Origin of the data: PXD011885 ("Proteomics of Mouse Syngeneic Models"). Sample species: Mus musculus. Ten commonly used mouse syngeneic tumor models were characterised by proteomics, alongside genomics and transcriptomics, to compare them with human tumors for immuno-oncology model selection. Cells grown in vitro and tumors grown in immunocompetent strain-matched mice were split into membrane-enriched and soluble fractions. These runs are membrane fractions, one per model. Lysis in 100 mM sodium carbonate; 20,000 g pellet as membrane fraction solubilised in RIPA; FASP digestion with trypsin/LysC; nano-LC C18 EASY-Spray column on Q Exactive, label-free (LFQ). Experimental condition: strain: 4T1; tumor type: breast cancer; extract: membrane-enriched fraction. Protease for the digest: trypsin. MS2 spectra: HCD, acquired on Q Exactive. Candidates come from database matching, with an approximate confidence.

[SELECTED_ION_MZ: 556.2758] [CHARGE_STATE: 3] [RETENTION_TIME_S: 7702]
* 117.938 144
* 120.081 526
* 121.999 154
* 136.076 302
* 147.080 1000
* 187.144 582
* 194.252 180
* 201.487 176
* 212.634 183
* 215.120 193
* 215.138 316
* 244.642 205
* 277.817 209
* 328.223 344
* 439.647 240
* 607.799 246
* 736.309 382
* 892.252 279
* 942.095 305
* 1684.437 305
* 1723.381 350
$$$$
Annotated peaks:
736.309 y6
215.138 b2 +TI
328.223 b3 +I
187.144 a2
120.081 immonium F
Top hit: TIILMDPFDDDLMK [low]